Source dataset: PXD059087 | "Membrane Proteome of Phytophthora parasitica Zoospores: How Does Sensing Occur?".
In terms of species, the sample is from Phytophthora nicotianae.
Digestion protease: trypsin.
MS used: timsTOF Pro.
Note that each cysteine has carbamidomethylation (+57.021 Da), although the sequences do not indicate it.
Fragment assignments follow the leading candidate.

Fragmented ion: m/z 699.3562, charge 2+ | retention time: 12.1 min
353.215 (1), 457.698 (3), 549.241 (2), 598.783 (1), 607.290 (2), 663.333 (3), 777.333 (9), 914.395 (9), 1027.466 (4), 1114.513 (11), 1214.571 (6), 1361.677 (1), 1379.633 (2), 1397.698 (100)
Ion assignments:
- 549.241: y4+
- 777.333: y6+
- 914.395: y7+
- 457.698: y7++
- 1027.466: y8+
- 1114.513: y9+
- 607.290: y10++
- 598.783: y10-NH3++
- 353.215: b4-H2O+
- 1397.698: parent+
Hits:
1. AIVSIHNNMNER (99%)
Modifications: none | Calculated monoisotopic mass: 1396.6881 Da | Mass error: +6.9 ppm | Backbone bonds with an ion: 6 of 11 | Measured neutral mass: 1396.698 Da | Residues the ladder does not order: A1-I2, M9-R12